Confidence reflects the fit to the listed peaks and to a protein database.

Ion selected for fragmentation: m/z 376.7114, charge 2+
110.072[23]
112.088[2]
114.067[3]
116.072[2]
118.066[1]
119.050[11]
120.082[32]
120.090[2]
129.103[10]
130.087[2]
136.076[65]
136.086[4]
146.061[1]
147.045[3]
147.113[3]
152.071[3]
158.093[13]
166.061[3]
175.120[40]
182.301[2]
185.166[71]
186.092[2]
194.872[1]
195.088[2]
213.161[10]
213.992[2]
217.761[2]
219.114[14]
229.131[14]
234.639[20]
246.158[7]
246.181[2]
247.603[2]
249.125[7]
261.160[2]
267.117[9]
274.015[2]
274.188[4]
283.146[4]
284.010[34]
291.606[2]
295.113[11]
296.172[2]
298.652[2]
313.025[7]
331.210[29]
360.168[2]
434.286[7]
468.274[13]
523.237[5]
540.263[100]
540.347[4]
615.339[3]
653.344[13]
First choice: VIYMAR
Estimated confidence: leaning, 80%
Next best: anything else, doubtful, 20%
Neutral mass: 751.408 Da
Annotation: {"y_1": 175.120, "y_2": 246.158, "y_4": 540.263, "y_5": 653.344, "b_2": 213.161, "y_1-NH3": 158.093, "y_2-NH3": 229.131, "y_3-NH3": 360.168, "y_4-NH3": 523.237, "a_2": 185.166, "int YM-CO": 267.117, "int YM": 295.113, "Imm-R-NH3": 112.088, "Imm-Y": 136.076}

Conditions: The analysed material came from Homo sapiens. The protein sample was treated with trypsin for digestion. Ions fragmented via HCD.